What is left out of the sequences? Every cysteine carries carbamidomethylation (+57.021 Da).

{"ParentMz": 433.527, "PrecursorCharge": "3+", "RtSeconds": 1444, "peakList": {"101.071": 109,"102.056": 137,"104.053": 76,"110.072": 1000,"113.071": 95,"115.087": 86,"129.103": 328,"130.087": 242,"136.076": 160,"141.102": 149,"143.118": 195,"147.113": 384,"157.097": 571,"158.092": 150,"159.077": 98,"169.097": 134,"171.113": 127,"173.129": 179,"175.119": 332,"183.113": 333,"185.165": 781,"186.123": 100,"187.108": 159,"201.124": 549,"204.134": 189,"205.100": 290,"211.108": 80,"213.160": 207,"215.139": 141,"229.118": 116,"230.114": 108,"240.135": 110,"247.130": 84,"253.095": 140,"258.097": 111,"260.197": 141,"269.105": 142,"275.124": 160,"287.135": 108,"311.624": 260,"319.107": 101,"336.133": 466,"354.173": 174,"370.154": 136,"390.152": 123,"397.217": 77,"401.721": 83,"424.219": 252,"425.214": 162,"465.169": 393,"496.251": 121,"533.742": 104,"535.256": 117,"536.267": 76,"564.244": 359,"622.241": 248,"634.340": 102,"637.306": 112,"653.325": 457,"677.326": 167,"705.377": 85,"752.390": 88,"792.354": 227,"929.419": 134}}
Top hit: no confident match
Measured neutral mass: 1297.559 Da

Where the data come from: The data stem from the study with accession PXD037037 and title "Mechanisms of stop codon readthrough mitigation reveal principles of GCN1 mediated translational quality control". Organisms in this study: Caenorhabditis elegans and Homo sapiens. Cleaved with trypsin. The instrument was Q Exactive HF, and the fragmentation method was HCD.